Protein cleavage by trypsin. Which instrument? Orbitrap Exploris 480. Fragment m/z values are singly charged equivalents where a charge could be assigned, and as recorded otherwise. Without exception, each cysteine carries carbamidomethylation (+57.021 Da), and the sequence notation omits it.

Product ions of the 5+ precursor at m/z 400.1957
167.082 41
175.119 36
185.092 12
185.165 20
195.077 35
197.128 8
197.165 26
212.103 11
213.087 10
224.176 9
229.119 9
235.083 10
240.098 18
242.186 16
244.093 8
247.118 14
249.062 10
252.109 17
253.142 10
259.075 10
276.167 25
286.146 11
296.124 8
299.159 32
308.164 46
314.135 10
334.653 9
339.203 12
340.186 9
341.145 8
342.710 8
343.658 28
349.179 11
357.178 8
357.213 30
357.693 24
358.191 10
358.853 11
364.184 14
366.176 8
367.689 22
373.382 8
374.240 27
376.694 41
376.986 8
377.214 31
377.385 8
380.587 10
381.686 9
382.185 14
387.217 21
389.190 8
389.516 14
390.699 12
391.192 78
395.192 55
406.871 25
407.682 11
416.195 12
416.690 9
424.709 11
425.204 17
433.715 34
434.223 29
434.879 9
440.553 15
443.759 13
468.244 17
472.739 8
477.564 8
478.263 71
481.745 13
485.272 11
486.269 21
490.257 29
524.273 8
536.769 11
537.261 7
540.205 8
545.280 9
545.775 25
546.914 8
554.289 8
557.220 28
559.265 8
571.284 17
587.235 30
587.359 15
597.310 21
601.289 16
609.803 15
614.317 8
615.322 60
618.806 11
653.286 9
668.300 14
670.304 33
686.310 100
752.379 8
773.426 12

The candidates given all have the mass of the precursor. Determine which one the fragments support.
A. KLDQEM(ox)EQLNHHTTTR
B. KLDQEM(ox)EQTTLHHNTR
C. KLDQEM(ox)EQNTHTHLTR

Option: A; peptide: KLDQEM(ox)EQLNHHTTTR.

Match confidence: confident, 99%
Peak identities:
m/z 175.119: y(1) +R
m/z 276.167: y(2) +T
m/z 377.214: y(3) +T
m/z 478.263: y(4) +T
m/z 615.322: y(5) +H
m/z 308.164: y(5) 2+
m/z 752.379: y(6) +H
m/z 376.694: y(6) 2+
m/z 433.715: y(7) 2+ +N
m/z 490.257: y(8) 2+ +L
m/z 554.289: y(9) 2+ +Q
m/z 618.806: y(10) 2+ +E
m/z 242.186: b(2) +KL
m/z 357.213: b(3) +D
m/z 485.272: b(4) +Q
m/z 614.317: b(5) +E
m/z 597.310: y(5)-H2O
m/z 299.159: y(5)-H2O 2+
m/z 367.689: y(6)-H2O 2+
m/z 424.709: y(7)-H2O 2+
m/z 425.204: y(7)-NH3 2+
m/z 481.745: y(8)-NH3 2+
m/z 545.280: y(9)-H2O 2+
m/z 545.775: y(9)-NH3 2+
m/z 609.803: y(10)-H2O 2+
m/z 224.176: b(2)-H2O
m/z 339.203: b(3)-H2O
m/z 340.186: b(3)-NH3
m/z 468.244: b(4)-NH3
m/z 357.178: internal LDQ